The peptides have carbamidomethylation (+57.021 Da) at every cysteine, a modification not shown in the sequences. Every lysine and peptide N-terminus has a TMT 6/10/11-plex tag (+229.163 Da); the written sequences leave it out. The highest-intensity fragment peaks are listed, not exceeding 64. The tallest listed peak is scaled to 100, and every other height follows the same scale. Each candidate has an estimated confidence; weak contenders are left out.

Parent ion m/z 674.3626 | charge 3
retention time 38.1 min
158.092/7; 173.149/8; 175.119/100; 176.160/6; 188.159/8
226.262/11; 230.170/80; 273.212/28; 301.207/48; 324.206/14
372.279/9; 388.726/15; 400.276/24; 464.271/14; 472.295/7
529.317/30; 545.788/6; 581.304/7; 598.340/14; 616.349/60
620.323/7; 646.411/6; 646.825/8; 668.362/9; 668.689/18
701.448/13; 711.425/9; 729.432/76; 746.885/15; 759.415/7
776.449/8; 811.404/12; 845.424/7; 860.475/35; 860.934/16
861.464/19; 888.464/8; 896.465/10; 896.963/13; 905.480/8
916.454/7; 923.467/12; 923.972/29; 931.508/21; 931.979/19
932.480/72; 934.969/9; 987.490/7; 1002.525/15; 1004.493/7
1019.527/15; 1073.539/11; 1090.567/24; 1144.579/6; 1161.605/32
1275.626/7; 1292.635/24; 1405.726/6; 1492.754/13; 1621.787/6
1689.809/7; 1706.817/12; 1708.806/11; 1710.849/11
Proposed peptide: AVESLMAANEEKDR (99%)
Chemical formula: C79[13C]8H147N21[15N]2O29S; Intensity explained: 73%; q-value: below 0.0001; Source protein: Liprin-beta-1 (PPFIBP1, Q86W92); Position in protein: 311-324; Organism: Homo sapiens; Residues the ladder does not order: K12-D13
Annotation: 158.092 is y1-NH3 | 175.119 is y1 | 230.170 is intact tag | 273.212 is a1 | 301.207 is b1 | 324.206 is y3(2+) | 372.279 is a2 | 388.726 is y4(2+) | 400.276 is b2 | 529.317 is b3 | 545.788 is y7(2+) | 581.304 is y8(2+) | 598.340 is b4-H2O | 616.349 is b4 | 646.825 is y9(2+) | 668.362 is precursor-H2O(3+) | 668.689 is precursor-NH3(3+) | 711.425 is b5-H2O | 729.432 is b5 | 746.885 is y11(2+) | 759.415 is y4-NH3 | 776.449 is y4 | 811.404 is y12(2+) | 860.475 is b6 | 860.934 is y13(2+) | 888.464 is y5-NH3 | 905.480 is y5 | 923.972 is b13(2+) | 931.508 is b7 | 1019.527 is y6 | 1073.539 is y7-NH3 | 1090.567 is y7 | 1144.579 is y8-NH3 | 1161.605 is y8 | 1275.626 is y9-NH3 | 1292.635 is y9 | 1405.726 is y10 | 1492.754 is y11 | 1621.787 is y12

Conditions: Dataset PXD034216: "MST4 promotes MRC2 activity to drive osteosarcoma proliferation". The sample originates from Homo sapiens. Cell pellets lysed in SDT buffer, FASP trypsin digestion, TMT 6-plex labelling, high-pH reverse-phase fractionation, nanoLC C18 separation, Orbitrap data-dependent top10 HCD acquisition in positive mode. Sample details: strain: SaOS-2; material: osteosarcoma cells; tmt mix: MST4 overexpression and empty vector control, three replicates each. The digest was prepared with trypsin. Setup: Orbitrap Fusion, HCD.